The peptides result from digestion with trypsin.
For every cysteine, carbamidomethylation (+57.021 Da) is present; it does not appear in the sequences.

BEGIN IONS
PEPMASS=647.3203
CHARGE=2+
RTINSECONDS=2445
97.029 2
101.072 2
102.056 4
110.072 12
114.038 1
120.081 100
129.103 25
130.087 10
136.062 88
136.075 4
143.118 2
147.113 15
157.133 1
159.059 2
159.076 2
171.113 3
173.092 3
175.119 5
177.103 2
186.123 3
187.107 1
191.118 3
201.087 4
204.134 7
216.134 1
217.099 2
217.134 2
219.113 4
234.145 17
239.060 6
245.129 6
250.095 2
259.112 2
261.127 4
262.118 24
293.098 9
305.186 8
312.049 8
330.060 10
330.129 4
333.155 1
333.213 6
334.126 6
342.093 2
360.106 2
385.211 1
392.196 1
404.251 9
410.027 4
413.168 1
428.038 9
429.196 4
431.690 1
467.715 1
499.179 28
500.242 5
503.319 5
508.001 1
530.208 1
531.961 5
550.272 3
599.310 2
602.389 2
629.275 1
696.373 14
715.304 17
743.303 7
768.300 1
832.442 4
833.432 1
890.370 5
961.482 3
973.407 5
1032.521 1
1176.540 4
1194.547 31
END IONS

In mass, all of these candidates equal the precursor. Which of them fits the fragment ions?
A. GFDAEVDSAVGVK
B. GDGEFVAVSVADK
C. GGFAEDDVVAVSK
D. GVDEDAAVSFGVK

(C)
b and y ions with a match: 1 for A, 1 for B, 11 for C and 1 for D.

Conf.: confident, 99%
Fragment annotation: 147.113 is y1+ | 234.145 is y2+ | 333.213 is y3+ | 404.251 is y4+ | 503.319 is y5+ | 602.389 is y6+ | 832.442 is y8+ | 961.482 is y9+ | 1032.521 is y10+ | 262.118 is b3+ | 333.155 is b4+ | 129.103 is y1-H2O+ | 130.087 is y1-NH3+ | 216.134 is y2-H2O+ | 330.129 is internal-DDV | 342.093 is internal-EDD-H2O | 360.106 is internal-EDD | 385.211 is internal-DVVA | 429.196 is internal-DDVV | 102.056 is immonium E | 120.081 is immonium F